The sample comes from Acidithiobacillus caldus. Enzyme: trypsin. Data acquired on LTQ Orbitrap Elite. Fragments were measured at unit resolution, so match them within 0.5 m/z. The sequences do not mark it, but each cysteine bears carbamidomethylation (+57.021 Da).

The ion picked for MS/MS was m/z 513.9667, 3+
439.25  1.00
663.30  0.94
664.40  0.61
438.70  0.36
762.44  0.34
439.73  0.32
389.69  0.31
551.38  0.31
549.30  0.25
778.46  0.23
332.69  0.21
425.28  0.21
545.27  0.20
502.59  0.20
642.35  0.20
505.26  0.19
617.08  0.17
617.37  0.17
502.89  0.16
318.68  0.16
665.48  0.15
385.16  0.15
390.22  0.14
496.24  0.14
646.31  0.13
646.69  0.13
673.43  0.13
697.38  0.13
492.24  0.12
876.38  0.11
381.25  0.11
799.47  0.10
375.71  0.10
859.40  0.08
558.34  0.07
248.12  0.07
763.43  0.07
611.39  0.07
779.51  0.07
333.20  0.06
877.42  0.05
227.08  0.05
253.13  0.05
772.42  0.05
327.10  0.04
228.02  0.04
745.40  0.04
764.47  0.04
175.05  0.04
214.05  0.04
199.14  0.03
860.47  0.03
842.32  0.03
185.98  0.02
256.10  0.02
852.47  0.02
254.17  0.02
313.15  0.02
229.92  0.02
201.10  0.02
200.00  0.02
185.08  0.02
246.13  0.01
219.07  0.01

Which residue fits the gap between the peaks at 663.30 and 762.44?
The match is valine (V): gap 99.14, residue mass 99.07.

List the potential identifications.
* LRIPAINVNDSVTK, 99%

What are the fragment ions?
* 248.12 = y2
* 253.13 = b2-NH3
* 389.69 = b7++
* 438.70 = y8++
* 496.24 = b9++
* 545.27 = b10-NH3++ or b10-H2O++
* 549.30 = y5
* 551.38 = b5
* 646.31 = y6-NH3
* 663.30 = y6
* 697.38 = b13++
* 745.40 = y7-NH3
* 762.44 = y7
* 763.43 = y7 isotope
* 778.46 = b7
* 779.51 = b7 isotope
* 876.38 = y8

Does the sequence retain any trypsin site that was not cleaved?
Cleavage was missed after R2, for a total of 1.